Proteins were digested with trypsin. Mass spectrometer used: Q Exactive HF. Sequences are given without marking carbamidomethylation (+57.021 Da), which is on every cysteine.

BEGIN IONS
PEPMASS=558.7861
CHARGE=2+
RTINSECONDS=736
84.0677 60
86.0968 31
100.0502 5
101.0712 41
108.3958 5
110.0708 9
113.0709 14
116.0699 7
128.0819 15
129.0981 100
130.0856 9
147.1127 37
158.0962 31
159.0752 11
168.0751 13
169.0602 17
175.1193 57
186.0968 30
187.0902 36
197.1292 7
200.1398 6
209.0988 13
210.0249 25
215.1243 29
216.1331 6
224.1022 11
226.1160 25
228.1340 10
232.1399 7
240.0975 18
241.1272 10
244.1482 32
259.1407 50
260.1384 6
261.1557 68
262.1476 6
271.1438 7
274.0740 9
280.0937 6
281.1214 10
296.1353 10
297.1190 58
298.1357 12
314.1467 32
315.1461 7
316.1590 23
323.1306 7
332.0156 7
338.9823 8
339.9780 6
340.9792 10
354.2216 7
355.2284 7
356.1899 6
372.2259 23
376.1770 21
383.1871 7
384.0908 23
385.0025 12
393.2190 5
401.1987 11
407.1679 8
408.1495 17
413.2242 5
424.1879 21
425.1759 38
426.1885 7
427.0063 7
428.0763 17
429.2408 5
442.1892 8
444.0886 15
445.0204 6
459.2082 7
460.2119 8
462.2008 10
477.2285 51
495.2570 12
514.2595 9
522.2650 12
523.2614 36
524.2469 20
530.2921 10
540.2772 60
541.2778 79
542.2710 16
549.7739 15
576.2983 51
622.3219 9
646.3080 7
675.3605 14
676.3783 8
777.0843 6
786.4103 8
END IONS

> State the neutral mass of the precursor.
1115.558 Da, calculated as (m/z − 1.00728) × 2.

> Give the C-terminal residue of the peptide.
Lysine (K)

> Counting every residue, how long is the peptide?
10 residues in total.

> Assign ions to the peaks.
| m/z | ion |
|---|---|
| 147.1127 | y1 +K |
| 261.1557 | y2 +N |
| 376.1770 | y3 +D |
| 477.2285 | y4 +T |
| 576.2983 | y5 +V |
| 675.3605 | y6 +V |
| 314.1467 | b3 +QGQ |
| 541.2778 | b5 +QV |
| 130.0856 | y1-NH3 |
| 460.2119 | y4-NH3 |
| 786.4103 | y7-NH3 |
| 393.2190 | y7-H2O++ |
| 168.0751 | b2-H2O |
| 169.0602 | b2-NH3 |
| 296.1353 | b3-H2O |
| 297.1190 | b3-NH3 |
| 424.1879 | b4-H2O |
| 425.1759 | b4-NH3 |
| 523.2614 | b5-H2O |
| 524.2469 | b5-NH3 |
| 622.3219 | b6-H2O |
| 101.0712 | a1 |
| 549.7739 | precursor-H2O++ |
| 356.1899 | int(QQV) |

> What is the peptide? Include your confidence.
  QGQQVVTDNK - 99%